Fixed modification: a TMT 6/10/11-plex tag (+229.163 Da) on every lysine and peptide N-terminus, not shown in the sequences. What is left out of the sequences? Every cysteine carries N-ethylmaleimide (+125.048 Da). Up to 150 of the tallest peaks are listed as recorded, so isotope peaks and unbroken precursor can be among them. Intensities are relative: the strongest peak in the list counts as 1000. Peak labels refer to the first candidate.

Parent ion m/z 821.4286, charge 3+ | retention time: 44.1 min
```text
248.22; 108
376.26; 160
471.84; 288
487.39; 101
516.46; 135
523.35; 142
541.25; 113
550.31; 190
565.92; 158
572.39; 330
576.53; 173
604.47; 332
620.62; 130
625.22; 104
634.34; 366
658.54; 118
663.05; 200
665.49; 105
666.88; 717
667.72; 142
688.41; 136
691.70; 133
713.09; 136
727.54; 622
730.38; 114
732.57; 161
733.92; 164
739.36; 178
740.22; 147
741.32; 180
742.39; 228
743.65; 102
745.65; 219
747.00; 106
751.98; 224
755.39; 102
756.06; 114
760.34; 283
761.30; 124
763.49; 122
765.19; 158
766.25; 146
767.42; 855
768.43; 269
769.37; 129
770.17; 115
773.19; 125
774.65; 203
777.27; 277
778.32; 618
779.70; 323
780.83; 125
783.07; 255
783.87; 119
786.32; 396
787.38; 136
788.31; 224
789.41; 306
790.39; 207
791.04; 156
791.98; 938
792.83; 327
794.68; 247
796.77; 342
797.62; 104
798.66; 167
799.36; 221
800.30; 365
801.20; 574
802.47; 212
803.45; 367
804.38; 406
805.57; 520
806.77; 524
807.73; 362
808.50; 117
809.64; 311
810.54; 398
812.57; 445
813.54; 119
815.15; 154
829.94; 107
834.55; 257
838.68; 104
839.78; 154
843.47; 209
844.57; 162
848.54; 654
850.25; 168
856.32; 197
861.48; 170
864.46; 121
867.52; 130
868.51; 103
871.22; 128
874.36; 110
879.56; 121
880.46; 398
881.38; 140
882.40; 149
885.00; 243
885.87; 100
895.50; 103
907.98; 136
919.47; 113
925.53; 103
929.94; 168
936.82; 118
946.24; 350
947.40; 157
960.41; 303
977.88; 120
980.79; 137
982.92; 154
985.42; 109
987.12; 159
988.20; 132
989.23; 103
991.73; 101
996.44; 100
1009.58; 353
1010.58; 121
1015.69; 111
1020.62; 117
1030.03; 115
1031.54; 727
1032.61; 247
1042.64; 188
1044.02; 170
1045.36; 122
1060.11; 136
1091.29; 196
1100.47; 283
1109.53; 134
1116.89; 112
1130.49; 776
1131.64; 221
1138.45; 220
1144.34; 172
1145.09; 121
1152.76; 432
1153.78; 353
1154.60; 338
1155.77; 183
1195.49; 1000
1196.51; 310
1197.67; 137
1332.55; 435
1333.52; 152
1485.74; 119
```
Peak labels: y1 +K at 376.26, y2 +C at 604.47, y3 +Y at 767.42, y4 +I at 880.46, y5 +E at 1009.58, y6 +E at 1138.45, y7 +G at 1195.49, y8 +H at 1332.55, y8++ at 666.88, y10++ +AV at 751.98, y11++ +V at 801.20, y14++ +STT at 946.24, y16++ +LD at 1060.11, b3 +NLD at 572.39, b5 +ST at 760.34, b6 +T at 861.48, b7 +V at 960.41, b8 +A at 1031.54, b8++ at 516.46, b9 +V at 1130.49, b9++ at 565.92, b10++ +H at 634.34, b11++ +G at 663.05, b12++ +E at 727.54, b13++ +E at 791.98, b14++ +I at 848.54, b15++ +Y at 929.94, b16++ +C at 1044.02, b5-H2O at 742.39, b5 13C at 761.30, y3 13C at 768.43, y4 13C at 881.38, y5 13C at 1010.58, b8 13C at 1032.61, b9 13C at 1131.64, y7 13C at 1196.51, y8 13C at 1333.52
Possible identities:
* NLDSTTVAVHGEEIYCK (99%)
Mods: only the fixed ones
Elemental formula: C102[13C]8H174N24[15N]2O35S
Calculated monoisotopic mass: 2461.2565 Da
Bonds covered: 14 of 16
Species: Mus musculus
Neutral mass: 2461.264 Da
Residues the ladder does not order: L2-D3, S4-T5

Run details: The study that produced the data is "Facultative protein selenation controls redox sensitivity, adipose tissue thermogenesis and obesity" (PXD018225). This one is from Mus musculus. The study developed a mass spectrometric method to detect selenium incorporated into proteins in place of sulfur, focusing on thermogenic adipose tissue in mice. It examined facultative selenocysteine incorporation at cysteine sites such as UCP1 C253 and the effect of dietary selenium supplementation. The digestion used trypsin. Spectra were acquired by CID fragmentation; the instrument was LTQ Orbitrap Velos. Fragment masses are of low resolution, good to about 0.5 m/z.